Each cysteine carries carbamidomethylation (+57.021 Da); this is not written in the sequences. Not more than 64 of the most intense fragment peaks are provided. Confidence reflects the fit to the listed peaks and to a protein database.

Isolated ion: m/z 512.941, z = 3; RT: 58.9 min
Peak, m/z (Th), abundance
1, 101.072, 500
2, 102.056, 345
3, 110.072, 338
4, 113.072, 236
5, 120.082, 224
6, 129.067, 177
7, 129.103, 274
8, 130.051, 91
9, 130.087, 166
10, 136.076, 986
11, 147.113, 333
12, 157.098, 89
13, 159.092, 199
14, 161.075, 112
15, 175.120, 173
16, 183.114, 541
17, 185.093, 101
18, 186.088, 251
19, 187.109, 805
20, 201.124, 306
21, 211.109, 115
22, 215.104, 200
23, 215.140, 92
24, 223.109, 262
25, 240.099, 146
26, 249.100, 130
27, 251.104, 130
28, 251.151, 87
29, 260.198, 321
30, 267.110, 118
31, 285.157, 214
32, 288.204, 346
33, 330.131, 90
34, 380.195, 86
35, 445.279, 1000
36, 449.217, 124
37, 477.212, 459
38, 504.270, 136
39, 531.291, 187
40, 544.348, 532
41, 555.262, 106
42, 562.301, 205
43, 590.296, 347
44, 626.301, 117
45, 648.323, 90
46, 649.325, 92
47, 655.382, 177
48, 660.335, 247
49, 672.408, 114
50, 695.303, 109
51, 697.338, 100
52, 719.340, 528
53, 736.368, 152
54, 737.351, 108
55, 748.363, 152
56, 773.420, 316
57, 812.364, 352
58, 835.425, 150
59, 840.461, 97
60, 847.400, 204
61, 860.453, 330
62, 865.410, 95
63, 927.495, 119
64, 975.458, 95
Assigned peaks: 445.279 y4, 544.348 y5, 719.340 b6-H2O, 101.072 Q immonium, 477.212 b4-H2O, 590.296 b5-H2O, 102.056 a1, 110.072 H immonium, 147.113 y1, 260.198 y2, 201.124 a2, 129.103 y1-H2O, 285.157 int. QVG, 847.400 b7-H2O, 655.382 y6-NH3, 130.087 y1-NH3, 211.109 b2-H2O, 672.408 y6, 737.351 b6, 975.458 b8-H2O, 865.410 b7, 380.195 int. EHL
Candidate: Q[+0.9840]VEHLEQQVGQLK (0.95)
PTMs: deamidation on Q1
Molecular formula: C66H109N19O23
Matched intensity: 43%
Cleavages seen: 6 of 12
Protein match: Involucrin (IVL, P07476)
Taxon: Homo sapiens
Neutral mass: 1535.801 Da
Residues whose order the peaks leave open: Q1-E6, G10-Q11

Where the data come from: Organism of origin: Homo sapiens. Conditions of this sample: material: saliva; clinical group: healthy. The proteins had been digested by trypsin. Acquired with HCD fragmentation.